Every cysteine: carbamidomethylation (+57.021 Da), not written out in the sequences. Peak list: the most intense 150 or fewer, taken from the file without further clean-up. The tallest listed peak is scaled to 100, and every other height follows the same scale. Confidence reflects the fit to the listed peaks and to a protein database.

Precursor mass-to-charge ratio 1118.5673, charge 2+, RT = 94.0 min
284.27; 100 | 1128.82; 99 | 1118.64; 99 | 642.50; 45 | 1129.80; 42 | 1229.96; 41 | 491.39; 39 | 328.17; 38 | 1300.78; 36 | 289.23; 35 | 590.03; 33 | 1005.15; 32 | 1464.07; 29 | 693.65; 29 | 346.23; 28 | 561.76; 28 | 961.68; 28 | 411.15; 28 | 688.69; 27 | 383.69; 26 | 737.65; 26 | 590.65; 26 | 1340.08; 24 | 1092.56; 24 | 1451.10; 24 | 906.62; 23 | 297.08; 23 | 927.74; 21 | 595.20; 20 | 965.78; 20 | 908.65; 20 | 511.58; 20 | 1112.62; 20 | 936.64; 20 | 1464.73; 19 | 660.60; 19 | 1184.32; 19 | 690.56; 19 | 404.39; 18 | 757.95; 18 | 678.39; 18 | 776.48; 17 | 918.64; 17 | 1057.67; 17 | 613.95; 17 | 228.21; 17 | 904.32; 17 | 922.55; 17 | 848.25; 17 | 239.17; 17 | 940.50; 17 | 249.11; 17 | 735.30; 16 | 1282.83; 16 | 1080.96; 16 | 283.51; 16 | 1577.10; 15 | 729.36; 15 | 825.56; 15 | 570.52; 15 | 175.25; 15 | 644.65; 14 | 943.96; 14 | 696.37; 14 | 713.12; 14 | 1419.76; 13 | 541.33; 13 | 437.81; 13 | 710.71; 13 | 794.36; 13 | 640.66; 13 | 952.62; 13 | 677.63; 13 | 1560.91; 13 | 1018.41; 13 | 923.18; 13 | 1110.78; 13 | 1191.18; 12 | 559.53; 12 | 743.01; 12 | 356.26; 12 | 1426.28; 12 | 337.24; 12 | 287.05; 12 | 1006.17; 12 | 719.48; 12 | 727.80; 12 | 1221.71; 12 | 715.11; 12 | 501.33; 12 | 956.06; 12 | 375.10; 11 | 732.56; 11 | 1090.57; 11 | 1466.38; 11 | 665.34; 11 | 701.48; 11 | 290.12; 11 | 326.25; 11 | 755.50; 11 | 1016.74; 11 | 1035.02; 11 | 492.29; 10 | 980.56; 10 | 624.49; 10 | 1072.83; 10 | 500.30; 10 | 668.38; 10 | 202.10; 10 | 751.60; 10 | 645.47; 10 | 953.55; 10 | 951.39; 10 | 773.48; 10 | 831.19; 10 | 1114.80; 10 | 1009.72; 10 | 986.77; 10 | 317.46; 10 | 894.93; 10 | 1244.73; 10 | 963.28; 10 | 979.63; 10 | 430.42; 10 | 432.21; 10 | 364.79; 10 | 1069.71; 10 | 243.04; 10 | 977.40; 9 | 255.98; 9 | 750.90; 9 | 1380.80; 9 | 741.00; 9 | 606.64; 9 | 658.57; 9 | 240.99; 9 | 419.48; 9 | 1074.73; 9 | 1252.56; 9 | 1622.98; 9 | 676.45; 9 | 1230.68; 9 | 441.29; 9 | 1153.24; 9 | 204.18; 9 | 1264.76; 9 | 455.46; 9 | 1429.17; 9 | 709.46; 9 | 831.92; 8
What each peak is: [(175.25, "y1"), (289.23, "y2"), (404.39, "y3"), (491.39, "y4"), (492.29, "y4 M+1"), (541.33, "b5-H2O"), (559.53, "b5"), (590.65, "y5"), (642.50, "b6-H2O"), (660.60, "b6"), (677.63, "y6"), (755.50, "b7-H2O"), (773.48, "b7"), (908.65, "a8"), (918.64, "b8-H2O"), (936.64, "b8"), (979.63, "a9"), (1128.82, "y11"), (1129.80, "y11 M+1"), (1229.96, "y12"), (1244.73, "b12-H2O"), (1300.78, "y13"), (1464.07, "y14"), (1577.10, "y15")]
Best match: EGQPFTLYATPGILASVSDNR
Probability correct: 99%
PTMs: none | Calculated mass: 2235.1172 Da | Bond coverage: 12 of 20 | Organism: Methylorubrum extorquens | Order not fixed by the main ion series: E1-F5, P11-A15

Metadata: Biological source: Methylorubrum extorquens PA1. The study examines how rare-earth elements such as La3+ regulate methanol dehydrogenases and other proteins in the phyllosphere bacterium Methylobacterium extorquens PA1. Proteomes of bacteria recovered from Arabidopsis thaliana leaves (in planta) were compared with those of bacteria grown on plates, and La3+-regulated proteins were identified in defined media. Sample details: strain: PA1; material: bacterial cells. The proteins were cleaved with trypsin. Which instrument and fragmentation? Orbitrap Fusion and HCD. MS2 resolution: low (0.5 m/z tolerance).